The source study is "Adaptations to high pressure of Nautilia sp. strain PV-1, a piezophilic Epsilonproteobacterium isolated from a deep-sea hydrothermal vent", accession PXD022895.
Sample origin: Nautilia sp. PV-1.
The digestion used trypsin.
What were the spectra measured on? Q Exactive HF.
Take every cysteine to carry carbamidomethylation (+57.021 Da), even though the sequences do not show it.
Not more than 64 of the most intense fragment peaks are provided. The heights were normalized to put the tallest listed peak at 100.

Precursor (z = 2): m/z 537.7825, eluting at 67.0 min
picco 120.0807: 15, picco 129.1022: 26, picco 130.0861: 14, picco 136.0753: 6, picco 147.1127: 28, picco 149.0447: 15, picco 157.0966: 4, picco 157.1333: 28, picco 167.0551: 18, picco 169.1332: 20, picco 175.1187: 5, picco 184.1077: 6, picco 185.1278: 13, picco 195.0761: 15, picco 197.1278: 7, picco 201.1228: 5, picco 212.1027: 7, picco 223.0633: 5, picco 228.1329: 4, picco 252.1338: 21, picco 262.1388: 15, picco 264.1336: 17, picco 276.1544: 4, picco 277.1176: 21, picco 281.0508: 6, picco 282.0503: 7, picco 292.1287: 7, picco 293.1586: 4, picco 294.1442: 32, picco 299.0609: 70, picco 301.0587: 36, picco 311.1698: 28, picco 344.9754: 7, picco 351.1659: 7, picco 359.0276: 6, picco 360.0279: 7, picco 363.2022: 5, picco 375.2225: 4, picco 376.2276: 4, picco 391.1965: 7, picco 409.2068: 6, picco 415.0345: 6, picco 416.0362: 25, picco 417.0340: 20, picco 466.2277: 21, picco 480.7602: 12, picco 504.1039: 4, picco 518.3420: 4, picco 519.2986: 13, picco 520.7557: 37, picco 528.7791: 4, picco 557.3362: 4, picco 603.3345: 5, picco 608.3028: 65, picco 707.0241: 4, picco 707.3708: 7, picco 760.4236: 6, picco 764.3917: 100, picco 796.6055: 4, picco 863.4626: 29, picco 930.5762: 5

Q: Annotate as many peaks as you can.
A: 147.1127 y1; 262.1388 y2; 409.2068 y3; 466.2277 y4; 608.3028 y6; 707.3708 y7; 764.3917 y8; 863.4626 y9; 480.7602 y10++; 212.1027 b2; 311.1698 b3; 129.1022 y1-H2O; 130.0861 y1-NH3; 391.1965 y3-H2O; 195.0761 b2-NH3; 293.1586 b3-H2O; 294.1442 b3-NH3; 351.1659 b4-NH3; 184.1077 a2; 528.7791 parent-H2O++; 157.0966 VG internal; 169.1332 PV-CO internal; 197.1278 PV internal; 228.1329 GVA internal; 120.0807 imm. F

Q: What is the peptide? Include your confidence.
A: NPVGVAAGFDK - very high, 99%

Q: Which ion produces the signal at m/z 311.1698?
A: m/z 311.1698 is b3: the first 3 residues (NPV), charge 1+.